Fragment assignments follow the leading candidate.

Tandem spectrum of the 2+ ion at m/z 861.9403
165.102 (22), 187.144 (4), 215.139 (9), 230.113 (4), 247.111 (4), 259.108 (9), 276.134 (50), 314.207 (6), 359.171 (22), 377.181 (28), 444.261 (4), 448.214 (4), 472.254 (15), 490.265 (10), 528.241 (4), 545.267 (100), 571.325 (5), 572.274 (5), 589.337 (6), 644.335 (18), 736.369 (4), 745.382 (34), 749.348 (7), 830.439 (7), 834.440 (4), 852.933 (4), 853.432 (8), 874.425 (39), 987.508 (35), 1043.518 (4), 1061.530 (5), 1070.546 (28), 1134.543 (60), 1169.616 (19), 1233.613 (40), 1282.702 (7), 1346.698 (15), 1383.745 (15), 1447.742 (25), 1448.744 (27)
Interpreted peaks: y4 (448.214), y5 (545.267), y6 (644.335), y7 (745.382), y8 (874.425), y9 (987.508), y10 (1134.543), y11 (1233.613), y12 (1346.698), y13 (1447.742), b2 (276.134), b3 (377.181), b4 (490.265), b5 (589.337), b6 (736.369), y5-NH3 (528.241), y10-CH4SO (1070.546), y11-CH4SO (1169.616), y12-CH4SO (1282.702), y13-CH4SO (1383.745), b2-NH3 (259.108), b3-H2O (359.171), b4-H2O (472.254), b5-H2O (571.325), b9-H2O (1061.530), p-H2O^2 (852.933), p-NH3^2 (853.432), int. TL-CO (187.144), int. TL (215.139), int. QT (230.113), int. VM(ox) (247.111), int. TLV (314.207), y13 13C (1448.744)
Peptide call: FQTLVM(ox)LETVPRSGE
Confidence in the match: 99%
Chemical formula: C75H123N19O25S | Precursor error: +0.1 ppm | Order not shown by the fragments: F1-Q2, R12-E15

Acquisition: Sample origin: Homo sapiens. The study tests how the acetonitrile concentration used to elute MHC class I ligands from C18 cartridges changes which ligands are recovered, including modified peptides and allele-specific ligands. Immunoprecipitated MHC eluates from one cell line lysate were split and eluted with 5%, 20%, 35%, 50% acetonitrile or a sequential mix. The data also support a new MHC class I ligand prediction algorithm. Recorded for this sample: strain: LP-1; material: cell line MHC class I immunopeptides; extract: sequential acetonitrile elution (mix). No protease digestion was performed before the peptides were measured. The measurements used Q Exactive as the mass spectrometer and HCD for fragmentation.